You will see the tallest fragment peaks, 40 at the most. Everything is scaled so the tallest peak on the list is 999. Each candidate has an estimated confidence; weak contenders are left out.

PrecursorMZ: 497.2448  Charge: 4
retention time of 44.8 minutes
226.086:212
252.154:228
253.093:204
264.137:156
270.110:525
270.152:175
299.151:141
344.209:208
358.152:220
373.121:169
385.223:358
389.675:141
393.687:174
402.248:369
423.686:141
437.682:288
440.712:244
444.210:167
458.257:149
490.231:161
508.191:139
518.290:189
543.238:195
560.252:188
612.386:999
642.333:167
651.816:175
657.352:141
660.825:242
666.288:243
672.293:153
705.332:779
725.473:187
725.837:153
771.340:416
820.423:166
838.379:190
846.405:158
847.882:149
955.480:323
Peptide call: FINQYHIDHLGMDINR, probability 90%
Modifications: none
Calculated mass: 1984.9578 Da
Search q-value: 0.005
Precursor neutral mass: 1984.950 Da
What each peak is:
y3-NH3: 385.223
b6-NH3++: 393.687
y3: 402.248
y11-H2O++: 651.816
y11++: 660.825
y6: 705.332
y8: 955.480

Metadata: The protease here was trypsin. The instrument in this experiment was timsTOF Pro.